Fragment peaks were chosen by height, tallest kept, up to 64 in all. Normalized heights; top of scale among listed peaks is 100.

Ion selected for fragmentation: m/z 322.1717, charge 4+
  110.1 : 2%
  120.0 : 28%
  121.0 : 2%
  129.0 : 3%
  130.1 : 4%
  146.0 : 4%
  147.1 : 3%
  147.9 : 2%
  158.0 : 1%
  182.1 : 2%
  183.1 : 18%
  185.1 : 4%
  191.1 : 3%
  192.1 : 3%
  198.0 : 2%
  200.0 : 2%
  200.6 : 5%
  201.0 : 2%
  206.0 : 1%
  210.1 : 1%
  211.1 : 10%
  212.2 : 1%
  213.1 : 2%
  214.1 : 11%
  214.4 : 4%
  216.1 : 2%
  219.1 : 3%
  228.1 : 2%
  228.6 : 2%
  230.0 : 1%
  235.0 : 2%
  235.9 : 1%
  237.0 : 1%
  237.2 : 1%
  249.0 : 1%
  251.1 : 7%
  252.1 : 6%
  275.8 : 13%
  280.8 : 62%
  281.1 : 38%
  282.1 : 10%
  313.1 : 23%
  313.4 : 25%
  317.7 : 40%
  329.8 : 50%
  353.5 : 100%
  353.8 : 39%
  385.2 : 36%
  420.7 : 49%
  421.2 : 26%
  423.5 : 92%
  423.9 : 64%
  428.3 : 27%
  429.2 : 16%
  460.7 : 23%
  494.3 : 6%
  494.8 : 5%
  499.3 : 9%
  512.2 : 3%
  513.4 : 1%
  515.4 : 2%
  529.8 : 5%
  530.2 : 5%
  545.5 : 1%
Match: QVAFAEHAREK
Posterior probability: 99%
Modified residues: none
Molecular formula: C56H88N18O17
Explained intensity: 34%
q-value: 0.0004
Protein: Chaperonin GroEL (groEL, A0A1E7YW66)
Organism: Acidithiobacillus caldus
Observed mass: 1284.658 Da
Stretches of unproven order: Q1-V2, E6-K11
Fragment assignments: {"y6 2+": 385.2, "y7 2+": 420.7, "y8 2+": 494.3, "y8 3+": 329.8, "y9 2+": 529.8, "y9 3+": 353.8, "b2": 228.1, "b2-NH3": 211.1, "b5-H2O": 499.3, "y7 3+ or b3-H2O": 281.1, "p-H2O 4+": 317.7, "Imm-H": 110.1, "Imm-F": 120.0}

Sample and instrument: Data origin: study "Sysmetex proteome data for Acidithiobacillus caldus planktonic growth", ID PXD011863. The sample originates from Acidithiobacillus caldus. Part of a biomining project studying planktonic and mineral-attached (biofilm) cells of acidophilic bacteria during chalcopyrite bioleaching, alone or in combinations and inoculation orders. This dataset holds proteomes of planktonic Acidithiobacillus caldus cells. Experimental condition: material: planktonic cells. The proteins were cleaved with trypsin. Spectrometer: LTQ Orbitrap Elite. The fragment scans are low resolution (about ±0.5 m/z).